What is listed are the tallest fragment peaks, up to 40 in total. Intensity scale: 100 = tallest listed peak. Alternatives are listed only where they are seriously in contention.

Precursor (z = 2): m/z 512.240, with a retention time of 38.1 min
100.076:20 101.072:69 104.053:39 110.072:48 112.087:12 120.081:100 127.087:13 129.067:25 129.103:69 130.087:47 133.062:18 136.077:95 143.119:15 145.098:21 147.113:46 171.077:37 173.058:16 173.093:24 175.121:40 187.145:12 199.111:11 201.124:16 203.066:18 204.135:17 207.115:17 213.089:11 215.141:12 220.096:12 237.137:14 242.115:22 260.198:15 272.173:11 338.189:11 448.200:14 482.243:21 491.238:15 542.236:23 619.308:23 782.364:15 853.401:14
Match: [Acetyl]-GAAYHFMGK (confidence 0.99)
Modifications: acetylation on the N-terminus | Formula: C47H66N12O12S | Monoisotopic mass: 1022.4644 Da | Source protein: ATP synthase subunit K, mitochondrial (ATP19, P81451) | Residues: 2-10 | Taxon: Saccharomyces cerevisiae | Observed mass: 1022.465 Da | Residues whose order the peaks leave open: G1-A2, F6-M7
Peak assignments:
m/z 104.053: Imm-M
m/z 110.072: Imm-H
m/z 120.081: Imm-F
m/z 129.103: y1-H2O
m/z 130.087: y1-NH3
m/z 136.077: Imm-Y
m/z 147.113: y1
m/z 171.077: b2
m/z 204.135: y2
m/z 242.115: b3
m/z 448.200: int YHF
m/z 482.243: y4
m/z 542.236: b5
m/z 619.308: y5
m/z 782.364: y6
m/z 853.401: y7

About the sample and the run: The sample was taken from Saccharomyces cerevisiae. The sample: material: mitochondria; genotype: wild type; method: Orbitrap Exploris 480, DDA positive mode. Protease for the digest: trypsin. Fragmentation | HCD.